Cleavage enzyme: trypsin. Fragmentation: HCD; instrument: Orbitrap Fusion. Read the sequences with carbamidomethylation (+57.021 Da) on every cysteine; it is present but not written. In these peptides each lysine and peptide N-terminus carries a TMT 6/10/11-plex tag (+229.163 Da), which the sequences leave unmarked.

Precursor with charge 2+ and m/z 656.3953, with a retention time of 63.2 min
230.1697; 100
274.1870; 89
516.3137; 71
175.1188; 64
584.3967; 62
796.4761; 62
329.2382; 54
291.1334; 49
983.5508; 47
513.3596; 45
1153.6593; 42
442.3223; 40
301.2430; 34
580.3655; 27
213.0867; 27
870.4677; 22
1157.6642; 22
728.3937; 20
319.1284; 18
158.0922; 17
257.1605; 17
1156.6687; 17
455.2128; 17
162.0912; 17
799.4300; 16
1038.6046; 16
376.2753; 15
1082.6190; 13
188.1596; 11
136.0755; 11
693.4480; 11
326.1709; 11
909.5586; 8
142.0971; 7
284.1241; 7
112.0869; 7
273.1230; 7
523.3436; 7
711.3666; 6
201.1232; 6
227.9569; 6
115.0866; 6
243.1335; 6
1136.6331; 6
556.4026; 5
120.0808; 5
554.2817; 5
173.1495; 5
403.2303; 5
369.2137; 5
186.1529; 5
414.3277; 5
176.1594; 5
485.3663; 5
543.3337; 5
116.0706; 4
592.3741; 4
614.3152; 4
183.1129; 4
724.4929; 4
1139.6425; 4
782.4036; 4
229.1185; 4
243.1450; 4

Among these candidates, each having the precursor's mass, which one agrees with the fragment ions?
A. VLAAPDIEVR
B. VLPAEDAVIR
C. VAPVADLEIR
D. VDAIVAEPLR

Answer: A

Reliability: near certain
Assignments: 230.1697 whole tag | 274.1870 y2 | 516.3137 y4 | 175.1188 y1 | 584.3967 b4 | 796.4761 b6 | 329.2382 b1 | 983.5508 y9 | 513.3596 b3 | 442.3223 b2 | 301.2430 a1 | 213.0867 internal PD | 870.4677 y8 | 728.3937 y6 | 158.0922 y1-17 | 257.1605 y2-17 | 455.2128 internal PDIE | 799.4300 y7 | 1038.6046 b8 | 326.1709 internal PDI | 909.5586 b7 | 284.1241 internal APD | 112.0869 immonium R-17 | 711.3666 y6-17 | 201.1232 internal DI-28 | 243.1335 internal IE | 556.4026 a4 | 554.2817 internal PDIEV | 403.2303 y3 | 414.3277 a2 | 485.3663 a3 | 614.3152 y5-17 | 782.4036 y7-17 | 229.1185 internal DI